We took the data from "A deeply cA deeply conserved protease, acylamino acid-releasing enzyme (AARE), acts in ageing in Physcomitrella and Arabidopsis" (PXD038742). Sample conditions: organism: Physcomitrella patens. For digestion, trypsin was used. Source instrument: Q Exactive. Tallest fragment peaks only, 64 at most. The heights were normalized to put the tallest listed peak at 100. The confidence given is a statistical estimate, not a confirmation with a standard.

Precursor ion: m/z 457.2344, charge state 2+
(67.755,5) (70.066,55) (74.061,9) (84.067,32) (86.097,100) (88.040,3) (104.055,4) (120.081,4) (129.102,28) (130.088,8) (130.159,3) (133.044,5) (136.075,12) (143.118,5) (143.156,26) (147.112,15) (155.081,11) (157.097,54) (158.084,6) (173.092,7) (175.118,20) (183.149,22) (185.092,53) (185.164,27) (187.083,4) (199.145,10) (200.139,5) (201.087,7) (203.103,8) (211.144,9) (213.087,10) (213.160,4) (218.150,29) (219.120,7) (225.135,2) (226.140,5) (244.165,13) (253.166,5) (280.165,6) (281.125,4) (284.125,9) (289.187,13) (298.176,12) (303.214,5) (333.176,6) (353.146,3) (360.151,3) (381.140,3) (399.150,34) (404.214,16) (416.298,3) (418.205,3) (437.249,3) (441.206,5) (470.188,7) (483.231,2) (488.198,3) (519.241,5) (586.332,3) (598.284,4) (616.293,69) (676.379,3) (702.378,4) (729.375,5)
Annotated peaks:
y1+	147.112
y2+	218.150
y3+	333.176
y4+	404.214
y5+	519.241
y6+	616.293
y7+	729.375
b2+	185.092
b3+	298.176
y1-H2O+	129.102
y1-NH3+	130.088
y2-H2O+	200.139
y6-H2O+	598.284
b3-H2O+	280.165
a2+	157.097
internal-PL-CO	183.149
internal-PL	211.144
internal-PD	213.087
internal-PDA	284.125
internal-PDAD	399.150
internal-PDADA	470.188
imm P	70.066
imm L/I	86.097
imm D	88.040
Ranked matches:
1. SPLPDADAK: firm, 99%
Modified residues: none
Monoisotopic mass: 912.4553 Da
Precursor error: -1.1 ppm
Matched intensity: 65%
Bonds covered: 7 of 8
Protein match: Uncharacterized protein (LOC112291799, A0A2K1JIX3)
Precursor neutral mass: 912.454 Da
Termini: one end was not made by the enzyme
Order taken from the database: S1-P2